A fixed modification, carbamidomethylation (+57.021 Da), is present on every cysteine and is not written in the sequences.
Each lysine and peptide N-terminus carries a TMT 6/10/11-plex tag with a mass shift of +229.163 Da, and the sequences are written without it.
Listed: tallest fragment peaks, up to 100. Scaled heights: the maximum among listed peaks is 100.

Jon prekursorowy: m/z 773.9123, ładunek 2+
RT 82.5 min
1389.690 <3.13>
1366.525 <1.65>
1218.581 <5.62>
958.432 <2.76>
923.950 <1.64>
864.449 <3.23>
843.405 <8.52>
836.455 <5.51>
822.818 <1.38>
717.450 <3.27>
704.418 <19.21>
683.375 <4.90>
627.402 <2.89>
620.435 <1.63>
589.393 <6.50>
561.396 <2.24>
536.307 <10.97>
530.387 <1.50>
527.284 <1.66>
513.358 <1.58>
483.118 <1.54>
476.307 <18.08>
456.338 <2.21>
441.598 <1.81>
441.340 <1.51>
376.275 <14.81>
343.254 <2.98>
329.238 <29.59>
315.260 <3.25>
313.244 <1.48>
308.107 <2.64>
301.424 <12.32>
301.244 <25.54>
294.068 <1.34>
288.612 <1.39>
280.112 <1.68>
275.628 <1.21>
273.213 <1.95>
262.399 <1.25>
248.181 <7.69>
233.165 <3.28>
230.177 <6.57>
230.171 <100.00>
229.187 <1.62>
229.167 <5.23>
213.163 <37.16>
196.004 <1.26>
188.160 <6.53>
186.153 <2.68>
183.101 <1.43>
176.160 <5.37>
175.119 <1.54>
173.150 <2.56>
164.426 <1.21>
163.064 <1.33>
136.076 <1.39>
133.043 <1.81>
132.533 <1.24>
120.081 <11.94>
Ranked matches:
1. VFLDCFCK 99%
Explained intensity: 65%
Protein: E3 ubiquitin-protein ligase UBR4 (Ubr4, A2AN08)
Order taken from the database: none
Annotated peaks: imm F = 120.081, imm C(cam) = 133.043, tag ion = 230.171, a_1+ = 301.244, b_1+ = 329.238, y_1+ = 376.275, b_2+ = 476.307, y_2+ = 536.307, a_3+ = 561.396, b_3+ = 589.393, y_3+ = 683.375, b_4+ = 704.418, a_5+ = 836.455, y_4+ = 843.405, b_5+ = 864.449, y_5+ = 958.432, y_7+ = 1218.581

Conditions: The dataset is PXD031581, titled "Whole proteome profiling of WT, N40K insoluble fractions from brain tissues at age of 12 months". Biological source: Mus musculus. The sample: run type: fraction series; material: hippocampus; time: 12 months of age; extract: RIPA-insoluble fraction (8 M urea, 2% SDS); tmt mix: wild type and N40K transgenic; fraction: 35. Peptides were produced with trypsin as the protease. Spectra from Q Exactive HF, fragmentation method HCD.